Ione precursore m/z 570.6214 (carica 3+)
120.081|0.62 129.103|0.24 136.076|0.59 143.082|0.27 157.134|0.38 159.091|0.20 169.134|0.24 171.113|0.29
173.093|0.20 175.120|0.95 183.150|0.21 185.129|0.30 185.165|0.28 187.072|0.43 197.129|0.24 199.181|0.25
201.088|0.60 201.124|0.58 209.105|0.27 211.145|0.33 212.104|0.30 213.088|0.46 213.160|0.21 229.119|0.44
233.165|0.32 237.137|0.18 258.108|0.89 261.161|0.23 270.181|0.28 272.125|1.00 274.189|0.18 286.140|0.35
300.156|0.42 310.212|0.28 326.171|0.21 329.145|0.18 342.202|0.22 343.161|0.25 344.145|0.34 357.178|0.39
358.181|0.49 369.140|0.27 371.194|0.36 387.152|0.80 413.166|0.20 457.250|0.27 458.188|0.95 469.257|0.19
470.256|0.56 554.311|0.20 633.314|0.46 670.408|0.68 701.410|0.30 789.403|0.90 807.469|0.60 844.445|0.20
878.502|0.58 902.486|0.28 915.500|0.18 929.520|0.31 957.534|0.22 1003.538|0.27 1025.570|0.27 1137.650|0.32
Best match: LDDISYTLGVYTGHR (secure, 99%)
Mods: none
Error: +0.2 ppm
Matched intensity: 25%
Organism: Streptomyces rimosus
Order not fixed by the main ion series: L1-D2, I4-Y6, G9-V10, T12-H14
Assigned peaks: imm. Y (136.076) | y1 (175.120) | a2 (201.124) | b2 (229.119) | LGV internal (270.181) | b3 (344.145) | y6-NH3²⁺ (358.181) | y4 (470.256) | y5 (633.314) | y7 (789.403) | y8 (902.486) | y9 (1003.538)

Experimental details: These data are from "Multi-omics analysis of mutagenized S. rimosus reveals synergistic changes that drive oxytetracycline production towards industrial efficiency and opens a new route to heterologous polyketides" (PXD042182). Organism of origin: Streptomyces rimosus subsp. rimosus. Conditions of this sample: material: cells. The peptides result from digestion with trypsin. Instrument used: Q Exactive HF. These are deconvoluted peaks, so an ion of higher charge, the precursor included, can appear at its 1+ m/z.